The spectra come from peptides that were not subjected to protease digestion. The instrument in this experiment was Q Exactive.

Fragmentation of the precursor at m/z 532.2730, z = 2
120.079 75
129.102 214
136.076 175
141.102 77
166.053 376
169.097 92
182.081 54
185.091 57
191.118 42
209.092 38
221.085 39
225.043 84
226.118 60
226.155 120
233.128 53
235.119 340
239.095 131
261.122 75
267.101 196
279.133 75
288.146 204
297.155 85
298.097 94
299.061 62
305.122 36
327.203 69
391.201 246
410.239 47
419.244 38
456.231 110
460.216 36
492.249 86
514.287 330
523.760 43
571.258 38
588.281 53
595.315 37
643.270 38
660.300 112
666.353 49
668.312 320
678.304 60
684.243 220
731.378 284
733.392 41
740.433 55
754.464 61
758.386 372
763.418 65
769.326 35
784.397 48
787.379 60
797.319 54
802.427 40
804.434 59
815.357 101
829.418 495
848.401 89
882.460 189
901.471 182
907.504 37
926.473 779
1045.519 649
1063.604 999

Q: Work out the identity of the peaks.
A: 182.081 [y1+]; 588.281 [y4+]; 758.386 [y6+]; 829.418 [y7+]; 926.473 [y8+]; 235.119 [b2+]; 882.460 [b8+]; 571.258 [y4-NH3+]; 288.146 [b3-H2O+]; 523.760 [precursor-NH3++]; 226.118 [internal PAG]; 136.076 [immonium Y]

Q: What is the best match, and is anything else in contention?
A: HPAGLSYRY
Est. probability: 99%
Apparently also in the isolation window: YPAQITPKM[Oxidation] (2+), giving 166.053 [y1+]; 261.122 [b2+]; 391.201 [y3+]; 460.216 [b4+]; 492.249 [y4+]; 733.392 [y6+]